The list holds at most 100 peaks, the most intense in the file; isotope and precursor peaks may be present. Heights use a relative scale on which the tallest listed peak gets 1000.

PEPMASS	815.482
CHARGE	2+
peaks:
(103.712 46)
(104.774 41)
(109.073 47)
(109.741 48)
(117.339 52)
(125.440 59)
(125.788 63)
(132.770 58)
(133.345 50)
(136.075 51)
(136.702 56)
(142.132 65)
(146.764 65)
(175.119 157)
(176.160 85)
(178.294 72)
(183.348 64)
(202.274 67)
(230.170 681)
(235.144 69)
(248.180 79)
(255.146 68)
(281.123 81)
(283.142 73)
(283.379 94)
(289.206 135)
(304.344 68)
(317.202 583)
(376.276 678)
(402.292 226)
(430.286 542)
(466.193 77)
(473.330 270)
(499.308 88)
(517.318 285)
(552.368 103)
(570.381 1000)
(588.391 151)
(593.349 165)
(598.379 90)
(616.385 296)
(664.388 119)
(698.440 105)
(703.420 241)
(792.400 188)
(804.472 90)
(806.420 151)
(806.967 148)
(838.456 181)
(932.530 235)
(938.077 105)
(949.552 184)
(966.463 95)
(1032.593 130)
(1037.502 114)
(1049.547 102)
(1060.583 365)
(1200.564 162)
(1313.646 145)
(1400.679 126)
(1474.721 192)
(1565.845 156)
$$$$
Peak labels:
- 376.276: y1
- 473.330: y2
- 570.381: y3
- 698.440: y4
- 317.202: b1
- 430.286: b2
- 517.318: b3
- 616.385: b4
- 703.420: b5
- 804.472: b6
- 932.530: b7
- 1060.583: b8
- 552.368: y3-H2O
- 499.308: b3-H2O
- 598.379: b4-H2O
- 289.206: a1
- 402.292: a2
- 588.391: a4
- 1032.593: a8
- 806.967: parent-NH3^2+
- 230.170: tag ion
Likeliest peptide: [TMT6plex]-SISVSTQQPPK[TMT6plex]
ID confidence: 0.99
PTMs: a TMT 6/10/11-plex tag on the N-terminus and a TMT 6/10/11-plex tag on K11; Chemical formula: C66[13C]8H126N16[15N]2O22; Bonds covered: 10 of 10; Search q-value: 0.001; Taxon: Canis lupus; Measured neutral mass: 1628.949 Da; Termini: one end was not made by the enzyme; Order taken from the database: none

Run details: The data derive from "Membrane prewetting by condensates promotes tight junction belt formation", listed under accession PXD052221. Sample from Canis lupus familiaris. Experimental condition: strain: MDCK-II. The enzyme used for digestion was trypsin. Spectrometer: Orbitrap Fusion Lumos.